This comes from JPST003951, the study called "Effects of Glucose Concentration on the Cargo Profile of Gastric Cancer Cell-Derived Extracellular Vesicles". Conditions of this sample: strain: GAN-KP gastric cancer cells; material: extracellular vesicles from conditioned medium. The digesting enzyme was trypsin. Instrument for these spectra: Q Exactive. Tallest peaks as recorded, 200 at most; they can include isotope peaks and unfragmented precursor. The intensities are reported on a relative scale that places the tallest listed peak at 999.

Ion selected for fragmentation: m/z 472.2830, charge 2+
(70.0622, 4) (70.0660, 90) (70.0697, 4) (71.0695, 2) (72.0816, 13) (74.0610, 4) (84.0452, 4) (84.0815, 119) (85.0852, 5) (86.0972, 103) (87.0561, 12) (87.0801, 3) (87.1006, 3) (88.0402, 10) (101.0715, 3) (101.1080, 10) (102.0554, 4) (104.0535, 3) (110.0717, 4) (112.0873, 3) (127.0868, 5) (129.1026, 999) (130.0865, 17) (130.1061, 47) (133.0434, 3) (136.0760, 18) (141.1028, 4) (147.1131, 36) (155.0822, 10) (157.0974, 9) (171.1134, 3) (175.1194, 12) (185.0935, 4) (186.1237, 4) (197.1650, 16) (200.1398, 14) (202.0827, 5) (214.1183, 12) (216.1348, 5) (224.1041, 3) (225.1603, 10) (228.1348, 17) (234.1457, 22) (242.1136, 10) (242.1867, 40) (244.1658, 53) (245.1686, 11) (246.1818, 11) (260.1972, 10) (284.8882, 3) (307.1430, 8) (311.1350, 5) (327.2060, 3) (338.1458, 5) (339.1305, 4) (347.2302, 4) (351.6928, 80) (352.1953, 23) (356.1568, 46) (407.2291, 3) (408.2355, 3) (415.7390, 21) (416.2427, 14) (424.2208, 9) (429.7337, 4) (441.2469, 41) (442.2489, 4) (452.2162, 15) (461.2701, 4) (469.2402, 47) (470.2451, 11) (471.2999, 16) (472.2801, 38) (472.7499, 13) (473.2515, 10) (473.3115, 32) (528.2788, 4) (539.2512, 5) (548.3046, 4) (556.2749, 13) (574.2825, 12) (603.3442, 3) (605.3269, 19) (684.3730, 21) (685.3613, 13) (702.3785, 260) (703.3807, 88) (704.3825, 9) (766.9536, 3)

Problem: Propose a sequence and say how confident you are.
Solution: IKPGSNISK
Assignment confidence: confident, 99%

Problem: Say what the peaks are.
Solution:
imm(P) 70.0660
imm(P) isotope 71.0695
imm(K-17) 84.0815
imm(K-17) isotope 85.0852
imm(L/I) 86.0972
imm(N) 87.0561
imm(L/I) isotope 87.1006
imm(K) 101.1080
y1-18 129.1026
y1-17 130.0865
y1-18 isotope 130.1061
y1 147.1131
y2-18 216.1348
int(PGS-18) 224.1041
b2-17 225.1603
y2 234.1457
int(PGS) 242.1136
b2 242.1867
y3 347.2302
y7^2 351.6928
y7^2 isotope 352.1953
int(PGSN) 356.1568
y8-17^2 407.2291
y8^2 415.7390
y8^2 isotope 416.2427
y4 461.2701
int(PGSNI) 469.2402
int(PGSNI) isotope 470.2451
parent^2 472.2801
y5 548.3046
int(PGSNIS) 556.2749
y6 605.3269
y7-18 684.3730
y7 702.3785
y7 isotope 703.3807
y7 2nd isotope 704.3825